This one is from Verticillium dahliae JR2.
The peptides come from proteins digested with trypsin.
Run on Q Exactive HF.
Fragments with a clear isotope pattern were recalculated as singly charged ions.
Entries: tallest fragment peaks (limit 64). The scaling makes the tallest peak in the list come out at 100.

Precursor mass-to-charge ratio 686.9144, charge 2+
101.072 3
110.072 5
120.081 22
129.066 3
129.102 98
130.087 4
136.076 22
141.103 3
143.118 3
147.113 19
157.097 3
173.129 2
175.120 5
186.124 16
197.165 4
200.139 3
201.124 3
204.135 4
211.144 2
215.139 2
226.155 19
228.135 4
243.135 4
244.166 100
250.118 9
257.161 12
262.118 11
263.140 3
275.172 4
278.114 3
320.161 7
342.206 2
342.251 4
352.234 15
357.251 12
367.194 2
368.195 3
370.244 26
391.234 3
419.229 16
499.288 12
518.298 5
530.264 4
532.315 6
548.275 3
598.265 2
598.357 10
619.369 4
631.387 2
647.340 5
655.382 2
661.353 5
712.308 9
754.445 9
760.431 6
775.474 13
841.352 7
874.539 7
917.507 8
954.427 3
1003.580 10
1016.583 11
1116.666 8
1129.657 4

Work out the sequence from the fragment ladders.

Precursor (2+) at m/z 686.9144: neutral mass 1371.814 Da.

y fragments, read from the C-terminus, starting with one water and one proton (19.018):
y1 147.113: +128.095 = K
y2 244.166: +97.053 = P
y3 357.251: +113.085 = L/I
y? 775.474: +418.223 = an unresolved gap
y? 874.539: +99.065 = V
y? 1003.580: +129.041 = E
y? 1116.666: +113.086 = L/I
MH+ - last y ion: 256.16 = a gap consistent with K + Q

b series read N-terminus first; origin at a proton (1.007):
b? 129.066: +128.059 = a gap consistent with Q, or A + G
b? 257.161: +128.095 = K
b? 370.244: +113.083 = L/I
b? 499.288: +129.044 = E
b? 598.357: +99.069 = V
b? 655.382: +57.025 = G
b? 754.445: +99.063 = V
b? 917.507: +163.062 = Y
b? 1016.583: +99.076 = V
b? 1129.657: +113.074 = L/I
Final b -> MH+ less water: 225.15 = a gap consistent with K + P

Sequence with mass gaps: [gap 128.059]KLEVGVYVLPK. Read L as L or I.

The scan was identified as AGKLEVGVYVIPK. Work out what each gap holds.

Gap 128.059 -> AG (128.059)
Total: 1371.813 Da calculated, 1371.814 Da from the precursor.

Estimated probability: 0.99
Assigned peaks:
y1	147.113
y2	244.166
y3	357.251
y7	775.474
y8	874.539
y9	1003.580
y10	1116.666
b2	129.066
b3	257.161
b4	370.244
b5	499.288
b6	598.357
b7	655.382
b8	754.445
b9	917.507
b10	1016.583
b11	1129.657
y1-H2O	129.102
y1-NH3	130.087
y2-H2O	226.155
b4-H2O	352.234
a2	101.072
a4	342.251
internal VG	157.097
internal GK	186.124
internal IP	211.144
internal LE-CO	215.139
internal LE	243.135
internal VY	263.140
internal GVY	320.161
internal VGVY	419.229
imm Y	136.076